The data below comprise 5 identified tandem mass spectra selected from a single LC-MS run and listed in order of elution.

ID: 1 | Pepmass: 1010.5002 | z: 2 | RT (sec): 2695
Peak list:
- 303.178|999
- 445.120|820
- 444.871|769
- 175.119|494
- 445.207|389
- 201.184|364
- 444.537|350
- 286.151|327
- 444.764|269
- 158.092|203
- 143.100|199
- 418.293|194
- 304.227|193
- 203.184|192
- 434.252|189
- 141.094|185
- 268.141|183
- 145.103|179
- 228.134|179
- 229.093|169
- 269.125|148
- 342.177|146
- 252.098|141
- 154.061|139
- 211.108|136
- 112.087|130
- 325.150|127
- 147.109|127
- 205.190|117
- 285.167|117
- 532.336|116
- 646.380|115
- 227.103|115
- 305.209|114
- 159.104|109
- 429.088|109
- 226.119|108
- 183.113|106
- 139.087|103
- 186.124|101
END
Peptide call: (+304.21)-INNLNVEENSNGDQR (90%)
Neutral mass: 2018.986 Da
Matched peaks:
* 112.087 = immonium R-NH3
* 158.092 = y1-NH3
* 175.119 = y1
* 285.167 = y2-H2O
* 286.151 = y2-NH3
* 303.178 = y2
* 305.209 = intact tag
* 342.177 = internal NNL
* 418.293 = b1
* 532.336 = b2
* 646.380 = b3

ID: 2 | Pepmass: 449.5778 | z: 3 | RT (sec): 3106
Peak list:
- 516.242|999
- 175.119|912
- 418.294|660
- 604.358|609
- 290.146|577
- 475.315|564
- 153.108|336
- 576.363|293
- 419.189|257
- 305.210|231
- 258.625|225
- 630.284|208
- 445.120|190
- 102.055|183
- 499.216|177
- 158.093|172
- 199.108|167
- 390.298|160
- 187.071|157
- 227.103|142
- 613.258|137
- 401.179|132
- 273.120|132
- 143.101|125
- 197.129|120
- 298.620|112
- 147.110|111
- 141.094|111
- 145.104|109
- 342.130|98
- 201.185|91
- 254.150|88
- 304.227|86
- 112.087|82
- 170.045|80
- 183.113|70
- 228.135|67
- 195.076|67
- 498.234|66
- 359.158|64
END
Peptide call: (+304.21)-IGELNPEDR (99%)
Neutral mass: 1345.712 Da
Matched peaks:
* 102.055 = immonium E
* 112.087 = immonium R-NH3
* 158.093 = y1-NH3
* 175.119 = y1
* 187.071 = internal GE
* 199.108 = internal PE-CO
* 227.103 = internal PE
* 228.135 = internal LN
* 258.625 = y4++
* 273.120 = y2-NH3
* 290.146 = y2
* 305.210 = intact tag
* 342.130 = internal PED
* 390.298 = a1
* 401.179 = y3-H2O
* 418.294 = b1
* 419.189 = y3
* 475.315 = b2
* 498.234 = y4-H2O
* 499.216 = y4-NH3
* 516.242 = y4
* 576.363 = a3
* 604.358 = b3
* 613.258 = y5-NH3
* 630.284 = y5

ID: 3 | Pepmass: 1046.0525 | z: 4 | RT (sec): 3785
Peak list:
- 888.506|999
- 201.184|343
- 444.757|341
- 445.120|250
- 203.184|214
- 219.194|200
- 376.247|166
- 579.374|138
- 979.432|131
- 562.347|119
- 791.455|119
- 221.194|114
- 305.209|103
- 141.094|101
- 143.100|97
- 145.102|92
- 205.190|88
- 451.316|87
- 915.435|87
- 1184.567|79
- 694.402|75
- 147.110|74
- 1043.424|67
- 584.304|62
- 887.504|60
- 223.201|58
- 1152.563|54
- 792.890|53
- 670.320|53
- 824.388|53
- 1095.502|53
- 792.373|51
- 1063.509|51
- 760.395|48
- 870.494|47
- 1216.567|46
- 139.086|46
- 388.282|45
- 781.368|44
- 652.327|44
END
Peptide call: (+304.21)-AM(+15.99)EEM(+15.99)NGK(+304.21)DLEGENIEIVFAK(+304.21)PPDQK(+304.21) (90%)
Neutral mass: 4180.181 Da
Matched peaks:
* 305.209 = intact tag
* 376.247 = b1
* 444.757 = y5++
* 451.316 = y1
* 562.347 = y2-NH3
* 579.374 = y2
* 652.327 = b3
* 694.402 = y3
* 781.368 = b4
* 791.455 = y4
* 870.494 = y5-H2O
* 888.506 = y5

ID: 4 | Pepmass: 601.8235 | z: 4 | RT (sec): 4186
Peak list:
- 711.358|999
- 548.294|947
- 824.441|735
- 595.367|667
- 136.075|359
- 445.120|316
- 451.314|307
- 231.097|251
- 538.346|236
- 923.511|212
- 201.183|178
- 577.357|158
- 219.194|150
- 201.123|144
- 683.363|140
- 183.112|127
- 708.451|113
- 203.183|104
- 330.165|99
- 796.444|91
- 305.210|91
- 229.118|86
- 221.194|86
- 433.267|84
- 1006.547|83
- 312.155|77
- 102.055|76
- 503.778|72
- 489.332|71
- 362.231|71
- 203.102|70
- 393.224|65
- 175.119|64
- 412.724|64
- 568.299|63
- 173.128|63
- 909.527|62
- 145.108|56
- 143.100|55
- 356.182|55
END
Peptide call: (+304.21)-GADYLVTEVENGGSLGSK(+304.21) (99%)
Neutral mass: 2403.265 Da
Matched peaks:
* 102.055 = immonium E
* 136.075 = immonium Y
* 173.128 = internal VT-CO
* 183.112 = internal VT-H2O
* 201.123 = internal VT
* 203.102 = internal TE-CO
* 229.118 = internal EV
* 231.097 = internal TE
* 305.210 = intact tag
* 312.155 = internal VTE-H2O
* 330.165 = internal VTE
* 362.231 = b1
* 433.267 = b2
* 451.314 = y1
* 503.778 = y8-NH3++
* 538.346 = y2
* 548.294 = b3
* 568.299 = y9-NH3++
* 577.357 = y3-H2O
* 595.367 = y3
* 683.363 = a4
* 708.451 = y4
* 711.358 = b4
* 796.444 = a5
* 824.441 = b5
* 909.527 = y7
* 923.511 = b6
* 1006.547 = b7-H2O

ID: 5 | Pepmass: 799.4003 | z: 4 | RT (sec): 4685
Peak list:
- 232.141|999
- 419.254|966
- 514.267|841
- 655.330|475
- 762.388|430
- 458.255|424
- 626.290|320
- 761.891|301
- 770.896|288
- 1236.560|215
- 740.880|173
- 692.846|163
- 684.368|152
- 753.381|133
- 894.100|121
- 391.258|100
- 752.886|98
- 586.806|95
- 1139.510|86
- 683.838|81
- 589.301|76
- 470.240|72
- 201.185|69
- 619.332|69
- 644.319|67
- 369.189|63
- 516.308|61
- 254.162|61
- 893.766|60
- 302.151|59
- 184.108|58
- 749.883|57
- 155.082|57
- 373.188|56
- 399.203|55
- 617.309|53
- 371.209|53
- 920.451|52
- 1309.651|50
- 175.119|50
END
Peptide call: (+304.21)-NPPGFAFVEFEDPRDAADAVRELDGR (90%)
Neutral mass: 3193.572 Da
Matched peaks:
* 155.082 = internal PG
* 175.119 = y1
* 232.141 = y2
* 254.162 = internal PR
* 302.151 = internal PGF
* 369.189 = internal DPR
* 373.188 = internal PGFA
* 391.258 = a1
* 399.203 = internal PPGF
* 419.254 = b1
* 458.255 = y8++
* 470.240 = internal PPGFA
* 514.267 = y14+++
* 516.308 = b2
* 586.806 = y11++
* 589.301 = y5
* 617.309 = internal PPGFAF
* 619.332 = internal PGFAFV
* 626.290 = internal PRDAAD
* 644.319 = y12++
* 761.891 = y14-H2O++
* 762.388 = y14-NH3++
* 770.896 = y14++
* 893.766 = y24+++
* 894.100 = y24+++ isotope

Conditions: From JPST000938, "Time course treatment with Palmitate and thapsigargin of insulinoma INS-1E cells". The biological source of the sample is Rattus rattus. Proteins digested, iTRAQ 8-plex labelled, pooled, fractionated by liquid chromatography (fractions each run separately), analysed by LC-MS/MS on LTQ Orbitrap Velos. Sample conditions: material: INS-1E insulinoma cells; strain: INS-1E. Digestion of the proteins employed trypsin. Instrument: LTQ Orbitrap Velos (fragmentation by HCD).